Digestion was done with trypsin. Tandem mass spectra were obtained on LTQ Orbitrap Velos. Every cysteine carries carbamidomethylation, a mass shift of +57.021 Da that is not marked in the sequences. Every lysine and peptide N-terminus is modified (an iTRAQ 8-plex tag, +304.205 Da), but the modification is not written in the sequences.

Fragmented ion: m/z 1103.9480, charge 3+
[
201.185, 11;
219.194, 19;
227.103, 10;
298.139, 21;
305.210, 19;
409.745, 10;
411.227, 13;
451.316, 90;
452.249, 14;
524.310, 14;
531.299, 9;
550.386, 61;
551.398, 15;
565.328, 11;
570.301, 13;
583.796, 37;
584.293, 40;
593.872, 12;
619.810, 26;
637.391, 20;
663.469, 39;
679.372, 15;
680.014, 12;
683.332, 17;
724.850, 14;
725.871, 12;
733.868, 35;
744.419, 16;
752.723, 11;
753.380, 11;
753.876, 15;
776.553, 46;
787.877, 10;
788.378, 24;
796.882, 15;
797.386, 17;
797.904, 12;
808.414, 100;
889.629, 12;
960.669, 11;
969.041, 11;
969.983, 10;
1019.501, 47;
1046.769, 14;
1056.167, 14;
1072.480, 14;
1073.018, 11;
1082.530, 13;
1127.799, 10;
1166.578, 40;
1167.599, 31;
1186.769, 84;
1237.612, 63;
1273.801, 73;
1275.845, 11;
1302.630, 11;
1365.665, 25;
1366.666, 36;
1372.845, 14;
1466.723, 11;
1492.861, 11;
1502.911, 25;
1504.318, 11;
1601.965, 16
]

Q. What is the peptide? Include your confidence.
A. M(+15.99)LNEPNFAQTGSVVEVSPEAILLVK
Est. probability: 99%

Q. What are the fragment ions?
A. y1 451.316, y2 550.386, y3 663.469, y4 776.553, y5 889.629, y6 960.669, y8 1186.769, y9 1273.801, y10 1372.845, b1 452.249, b2 565.328, b3 679.372, b4 808.414, b6 1019.501, b7 1166.578, b8 1237.612, b9 1365.665, b10 1466.723, b4-CH4SO 744.419, EP internal 227.103, PEA internal 298.139, PEAILL internal 637.391, cleaved tag 305.210, b9 iso1 1366.666

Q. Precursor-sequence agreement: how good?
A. Since the calculated m/z is 1103.9457, the error works out to +2.1 ppm.

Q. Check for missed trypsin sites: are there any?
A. The peptide contains none.

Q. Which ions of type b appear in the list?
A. b1, b2, b3, b4, b6, b7, b8, b9 and b10.